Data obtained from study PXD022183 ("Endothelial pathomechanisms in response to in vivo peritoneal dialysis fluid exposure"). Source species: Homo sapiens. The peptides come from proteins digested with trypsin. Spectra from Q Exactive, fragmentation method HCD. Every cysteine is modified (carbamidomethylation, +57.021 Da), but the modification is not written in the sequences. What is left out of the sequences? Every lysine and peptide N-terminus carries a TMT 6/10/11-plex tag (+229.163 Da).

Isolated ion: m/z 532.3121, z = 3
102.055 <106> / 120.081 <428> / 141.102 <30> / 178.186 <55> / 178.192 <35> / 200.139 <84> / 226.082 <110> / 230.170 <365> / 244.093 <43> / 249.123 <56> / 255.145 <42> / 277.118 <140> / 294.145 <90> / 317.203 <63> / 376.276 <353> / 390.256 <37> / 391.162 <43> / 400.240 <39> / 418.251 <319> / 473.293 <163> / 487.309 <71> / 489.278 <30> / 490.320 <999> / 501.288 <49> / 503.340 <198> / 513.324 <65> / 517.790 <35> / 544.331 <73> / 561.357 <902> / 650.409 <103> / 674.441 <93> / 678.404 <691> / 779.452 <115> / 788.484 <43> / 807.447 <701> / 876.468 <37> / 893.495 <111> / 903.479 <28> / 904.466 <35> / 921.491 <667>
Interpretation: STIFENLANK (0.99)
Modifications: only the fixed ones; From protein: Serotransferrin (TF, P02787); Location: 227-236; Taxon: Homo sapiens
Peak assignments:
y2+: 490.320
y3+: 561.357
b5+: 807.447
b4+: 678.404
b6+: 921.491
Imm-F: 120.081
intact tag: 230.170
y1+: 376.276
b2+: 418.251
a3+: 503.340
y2-NH3+: 473.293
internal-FE: 277.118
a5+: 779.452
a6+: 893.495
internal-EN-H2O: 226.082
Imm-E: 102.055
a4+: 650.409
y4+: 674.441
y3-NH3+: 544.331
b3-H2O+: 513.324
b1+: 317.203
internal-FE-CO: 249.123
y5+: 788.484
internal-EN: 244.093
internal-FEN: 391.162
b2-H2O+: 400.240
a2+: 390.256
b6-NH3+: 904.466
b6-H2O+: 903.479